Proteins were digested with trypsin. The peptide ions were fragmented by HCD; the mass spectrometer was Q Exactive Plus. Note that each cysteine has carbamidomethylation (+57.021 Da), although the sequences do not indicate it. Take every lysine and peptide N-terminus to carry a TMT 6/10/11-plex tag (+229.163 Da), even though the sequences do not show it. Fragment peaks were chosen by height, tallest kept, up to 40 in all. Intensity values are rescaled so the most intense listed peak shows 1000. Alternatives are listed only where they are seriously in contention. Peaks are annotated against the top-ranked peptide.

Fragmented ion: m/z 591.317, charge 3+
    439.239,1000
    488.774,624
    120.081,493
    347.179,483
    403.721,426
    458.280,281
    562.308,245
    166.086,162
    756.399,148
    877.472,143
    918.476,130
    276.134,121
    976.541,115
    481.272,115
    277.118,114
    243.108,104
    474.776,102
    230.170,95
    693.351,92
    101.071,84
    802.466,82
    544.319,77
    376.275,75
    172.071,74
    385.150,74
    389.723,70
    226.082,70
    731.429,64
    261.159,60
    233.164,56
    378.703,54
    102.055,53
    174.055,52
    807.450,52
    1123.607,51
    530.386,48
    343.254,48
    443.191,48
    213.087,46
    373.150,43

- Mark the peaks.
  439.24 is b6^2, 488.77 is b7^2, 120.08 is Imm-F, 347.18 is b4^2, 403.72 is b5^2, 562.31 is b8^2, 166.09 is y1, 877.47 is b6, 276.13 is y2-18, 976.54 is b7, 481.27 is b2, 277.12 is y2-17, 243.11 is internal-NQ, 230.17 is tag ion, 693.35 is b4, 101.07 is Imm-Q, 172.07 is internal-GN, 261.16 is internal-FL, 233.16 is internal-FL-28, 1123.61 is b8, 213.09 is internal-PD

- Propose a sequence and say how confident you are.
  HNPDLAVFLAGNQF
Estimated probability: 99%

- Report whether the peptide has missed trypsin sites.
  It has none.

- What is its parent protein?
  ABC transporter substrate-binding protein (E8L03_15610, A0ABX6NI63), residues 22 to 35 (shared; other genes: 1).

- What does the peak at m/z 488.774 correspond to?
  The ion observed at m/z 488.774 is b7^2. It represents the first 7 residues (HNPDLAV), charge 2+.